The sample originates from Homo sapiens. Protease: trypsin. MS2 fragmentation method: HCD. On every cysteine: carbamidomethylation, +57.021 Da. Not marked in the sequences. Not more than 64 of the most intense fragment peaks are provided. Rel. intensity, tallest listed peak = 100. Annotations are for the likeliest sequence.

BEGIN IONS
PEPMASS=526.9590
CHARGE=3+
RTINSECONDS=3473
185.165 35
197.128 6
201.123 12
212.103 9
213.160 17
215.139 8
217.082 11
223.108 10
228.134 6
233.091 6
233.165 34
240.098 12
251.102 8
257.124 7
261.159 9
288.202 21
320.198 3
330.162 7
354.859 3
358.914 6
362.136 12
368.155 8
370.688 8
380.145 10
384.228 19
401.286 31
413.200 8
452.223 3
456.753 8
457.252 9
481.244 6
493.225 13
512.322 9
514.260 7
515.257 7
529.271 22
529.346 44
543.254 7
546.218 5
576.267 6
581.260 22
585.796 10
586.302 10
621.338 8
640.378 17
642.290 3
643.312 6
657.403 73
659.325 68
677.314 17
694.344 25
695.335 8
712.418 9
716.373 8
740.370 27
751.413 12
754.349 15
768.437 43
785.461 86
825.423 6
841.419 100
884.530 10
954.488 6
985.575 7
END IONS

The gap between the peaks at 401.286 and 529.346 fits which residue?
The distance between the peaks is 128.060, which fits the residue mass of glutamine (Q), 128.059.

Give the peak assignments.
785.461 (y6) | 657.403 (y5) | 529.346 (y4) | 768.437 (y6-17) | 401.286 (y3) | 288.202 (y2) | 677.314 (b6-18) | 640.378 (y5-17) | 493.225 (b4) | 201.123 (int(TV)) | 362.136 (b3-18) | 217.082 (int(SE)) | 223.108 (a2) | 380.145 (b3) | 884.530 (y7) | 512.322 (y4-17) | 251.102 (b2) | 215.139 (int(LT)) | 257.124 (int(QQ)) | 985.575 (y8) | 228.134 (int(VQ)) | 197.128 (int(LT-18)) | 233.091 (b2-18) | 576.267 (b5-18)

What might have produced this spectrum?
YSELTTVQQQLIR
Chance of being right: 0.99

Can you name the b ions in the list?
b2, b3 and b4.

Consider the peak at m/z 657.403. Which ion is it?
m/z 657.403, ion y5, the last 5 residues (QQLIR), charge 1+.

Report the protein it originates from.
Exportin-T (XPOT, O43592), residues 68 to 80.